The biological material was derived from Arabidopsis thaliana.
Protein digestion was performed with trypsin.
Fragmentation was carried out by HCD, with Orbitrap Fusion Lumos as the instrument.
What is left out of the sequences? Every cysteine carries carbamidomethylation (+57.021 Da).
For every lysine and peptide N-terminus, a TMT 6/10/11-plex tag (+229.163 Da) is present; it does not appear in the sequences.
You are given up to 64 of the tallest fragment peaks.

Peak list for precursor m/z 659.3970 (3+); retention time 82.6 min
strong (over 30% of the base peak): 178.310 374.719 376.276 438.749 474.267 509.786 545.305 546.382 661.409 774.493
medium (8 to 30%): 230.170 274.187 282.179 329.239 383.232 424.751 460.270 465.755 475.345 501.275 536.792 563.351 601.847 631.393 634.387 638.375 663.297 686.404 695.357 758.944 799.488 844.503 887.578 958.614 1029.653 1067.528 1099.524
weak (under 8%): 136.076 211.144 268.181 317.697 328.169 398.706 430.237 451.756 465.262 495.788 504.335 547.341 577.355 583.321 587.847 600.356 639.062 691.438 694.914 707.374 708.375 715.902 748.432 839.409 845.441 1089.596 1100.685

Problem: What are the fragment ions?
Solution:
  376.276 y1
  475.345 y2
  546.382 y3
  661.409 y4
  774.493 y5
  887.578 y6
  958.614 y7
  1029.653 y8
  1100.685 y9
  329.239 b1
  563.351 b3
  282.179 b3^2
  634.387 b4
  317.697 b4^2
  748.432 b5
  374.719 b5^2
  438.749 b6^2
  474.267 b7^2
  509.786 b8^2
  1089.596 b9
  545.305 b9^2
  601.847 b10^2
  715.902 b12^2
  430.237 b6-NH3^2
  465.262 b7-H2O^2
  465.755 b7-NH3^2
  501.275 b8-NH3^2
  536.792 b9-NH3^2
  230.170 whole tag

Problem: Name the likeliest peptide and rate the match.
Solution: VPHANQAAALIDAVK (prob. 99%)

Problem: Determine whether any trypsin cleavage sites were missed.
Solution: No missed sites.

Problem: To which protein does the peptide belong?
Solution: (thale cress) hypothetical protein (AT9943_LOCUS10370, A0A7G2EKQ1), residues 43 to 57 (not unique: other genes encoding it, 3).

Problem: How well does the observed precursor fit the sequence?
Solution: m/z (calc) = 659.3946; error = +3.6 ppm.

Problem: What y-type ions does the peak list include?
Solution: y1, y2, y3, y4, y5, y6, y7, y8 and y9.